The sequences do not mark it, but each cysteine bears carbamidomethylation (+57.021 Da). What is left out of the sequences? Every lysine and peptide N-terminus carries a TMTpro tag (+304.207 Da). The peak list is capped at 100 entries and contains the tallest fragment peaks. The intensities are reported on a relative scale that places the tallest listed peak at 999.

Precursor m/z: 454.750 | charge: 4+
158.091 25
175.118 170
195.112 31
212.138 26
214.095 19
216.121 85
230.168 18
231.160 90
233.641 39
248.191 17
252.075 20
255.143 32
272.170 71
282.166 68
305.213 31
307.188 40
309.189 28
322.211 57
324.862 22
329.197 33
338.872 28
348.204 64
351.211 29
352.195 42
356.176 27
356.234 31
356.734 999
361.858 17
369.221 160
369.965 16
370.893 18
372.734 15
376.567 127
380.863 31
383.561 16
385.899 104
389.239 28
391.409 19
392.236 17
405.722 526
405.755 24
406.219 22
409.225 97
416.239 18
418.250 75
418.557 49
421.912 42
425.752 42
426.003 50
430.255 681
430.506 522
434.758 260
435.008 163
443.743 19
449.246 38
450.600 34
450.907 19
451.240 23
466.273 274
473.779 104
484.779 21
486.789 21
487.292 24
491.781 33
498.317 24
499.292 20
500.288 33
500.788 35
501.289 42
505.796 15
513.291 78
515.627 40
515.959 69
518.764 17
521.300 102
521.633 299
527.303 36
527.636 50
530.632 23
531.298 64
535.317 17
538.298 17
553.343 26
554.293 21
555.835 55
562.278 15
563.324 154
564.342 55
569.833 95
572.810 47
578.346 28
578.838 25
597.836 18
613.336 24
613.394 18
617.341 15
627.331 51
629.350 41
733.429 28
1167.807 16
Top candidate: RLS[Phospho]EGRGLPPPPR
Estimated probability: 99%
Other possibilities: none found
Modifications: phosphorylation on S3; Formula: C70[13C]7H132N23[15N]2O23P; Monoisotopic mass: 1814.9841 Da; Protein match: Scaffold attachment factor B2 (SAFB2, Q14151); Residues: 830-842; Species: Homo sapiens; Observed mass: 1814.971 Da; Order not fixed by the main ion series: L2-S3, G5-R6
Explained peaks:
m/z 175.118: y1
m/z 272.170: y2
m/z 369.221: y3
m/z 466.273: y4
m/z 233.641: y4++
m/z 563.324: y5
m/z 282.166: y5++
m/z 733.429: y7
m/z 473.779: y9++
m/z 538.298: y10++
m/z 231.160: b1++
m/z 361.858: b6+++
m/z 380.863: b7+++
m/z 627.331: b8++
m/z 418.557: b8+++
m/z 450.907: b9+++
m/z 158.091: y1-NH3
m/z 255.143: y2-NH3
m/z 351.211: y3-H2O
m/z 352.195: y3-NH3
m/z 449.246: y4-NH3
m/z 572.810: y11-H3PO4++
m/z 629.350: y12-H3PO4++
m/z 322.211: b3-H3PO4++
m/z 562.278: b7-NH3++
m/z 578.346: b8-H3PO4++
m/z 430.255: parent-H3PO4++++
m/z 305.213: tag ion
m/z 430.506: parent-H3PO4++++ isotope
m/z 451.240: b9+++ isotope

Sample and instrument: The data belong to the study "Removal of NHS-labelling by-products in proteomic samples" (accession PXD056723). Species listed for the study: Homo sapiens and Bos taurus. The study develops a post-labelling treatment to reverse over-labelling of serine, threonine and tyrosine residues by NHS-ester isobaric (TMT) reagents, aiming to improve identification and quantitation. A BSA/casein digest was treated with methanol, ammonium hydroxide, hydroxylamine or methylamine, and TMTpro-labelled Expi293 human cell peptides were quenched with Tris, hydroxylamine or methylamine, then pooled and phospho-enriched to test compatibility with phosphopeptides. Sample conditions: strain: Expi293; material: cell line tryptic peptides; treatment: pooled quench conditions; extract: phosphopeptide enriched (Zr IMAC); pooled channels: Tris, hydroxylamine, methylamine quench. Cleavage enzyme: trypsin. Which instrument and fragmentation? Orbitrap Ascend and HCD.